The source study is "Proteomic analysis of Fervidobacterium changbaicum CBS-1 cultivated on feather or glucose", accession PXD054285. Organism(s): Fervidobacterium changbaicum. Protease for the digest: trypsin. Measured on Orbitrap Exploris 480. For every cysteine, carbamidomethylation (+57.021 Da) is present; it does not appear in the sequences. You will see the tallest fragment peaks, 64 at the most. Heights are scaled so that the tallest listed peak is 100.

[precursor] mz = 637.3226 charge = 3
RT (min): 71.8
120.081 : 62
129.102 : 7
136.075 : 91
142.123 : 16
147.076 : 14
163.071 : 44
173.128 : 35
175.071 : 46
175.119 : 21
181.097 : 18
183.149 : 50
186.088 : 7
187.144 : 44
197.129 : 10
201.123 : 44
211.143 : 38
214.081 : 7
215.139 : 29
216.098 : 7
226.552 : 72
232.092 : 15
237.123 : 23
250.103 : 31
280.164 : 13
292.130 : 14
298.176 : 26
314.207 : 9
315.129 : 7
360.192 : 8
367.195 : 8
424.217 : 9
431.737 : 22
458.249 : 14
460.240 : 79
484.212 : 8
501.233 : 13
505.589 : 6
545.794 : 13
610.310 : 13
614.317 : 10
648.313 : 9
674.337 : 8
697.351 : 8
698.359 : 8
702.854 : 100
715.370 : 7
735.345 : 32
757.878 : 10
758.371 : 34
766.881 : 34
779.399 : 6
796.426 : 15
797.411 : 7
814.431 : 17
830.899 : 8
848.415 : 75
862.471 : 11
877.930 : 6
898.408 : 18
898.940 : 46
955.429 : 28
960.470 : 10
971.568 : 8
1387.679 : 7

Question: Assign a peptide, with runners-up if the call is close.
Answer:
1. ITYQGQEIDFTRPWR	confident

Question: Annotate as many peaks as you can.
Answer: 120.081 = F immonium, 136.075 = Y immonium, 175.119 = y1+, 186.088 = internal-QG, 187.144 = a2+, 197.129 = b2-H2O+, 215.139 = b2+, 292.130 = internal-YQ, 315.129 = internal-GQE, 360.192 = b3-H2O+, 431.737 = y6++, 458.249 = y3+, 545.794 = y8++, 610.310 = y9++, 674.337 = y10++, 702.854 = y11++, 757.878 = y12-H2O++, 758.371 = y12-NH3++, 766.881 = y12++, 848.415 = y13++, 862.471 = y6+, 898.940 = y14++, 960.470 = y7-NH3+, 1387.679 = y11-NH3+
Probably co-isolated: GDFGYSFYYR (2+), giving 648.313 = y4+, 735.345 = y5+, 898.408 = y6+, 955.429 = y7+